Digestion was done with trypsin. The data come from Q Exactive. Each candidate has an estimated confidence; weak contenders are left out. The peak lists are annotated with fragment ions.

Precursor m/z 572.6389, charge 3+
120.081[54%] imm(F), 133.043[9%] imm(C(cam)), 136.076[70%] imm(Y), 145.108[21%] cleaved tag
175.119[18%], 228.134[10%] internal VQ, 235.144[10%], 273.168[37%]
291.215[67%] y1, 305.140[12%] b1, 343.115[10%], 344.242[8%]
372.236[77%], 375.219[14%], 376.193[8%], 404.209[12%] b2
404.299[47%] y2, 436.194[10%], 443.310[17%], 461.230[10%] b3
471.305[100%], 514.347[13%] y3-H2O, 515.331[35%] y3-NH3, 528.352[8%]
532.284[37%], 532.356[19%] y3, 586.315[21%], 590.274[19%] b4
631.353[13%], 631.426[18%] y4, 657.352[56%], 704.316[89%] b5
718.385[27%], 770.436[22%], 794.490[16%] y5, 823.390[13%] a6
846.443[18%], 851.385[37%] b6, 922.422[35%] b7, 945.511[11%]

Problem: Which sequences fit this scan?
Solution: [iTRAQ4plex]-C[Carbamidomethyl]VGENFAYVQIK[iTRAQ4plex]
Posterior probability: 0.99

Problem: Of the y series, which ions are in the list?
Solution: y1, y2, y3, y4 and y5.

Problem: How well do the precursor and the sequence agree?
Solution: The calculated m/z equals 572.6391; accordingly, the error equals -0.4 ppm.

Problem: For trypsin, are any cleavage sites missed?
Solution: Count: 0.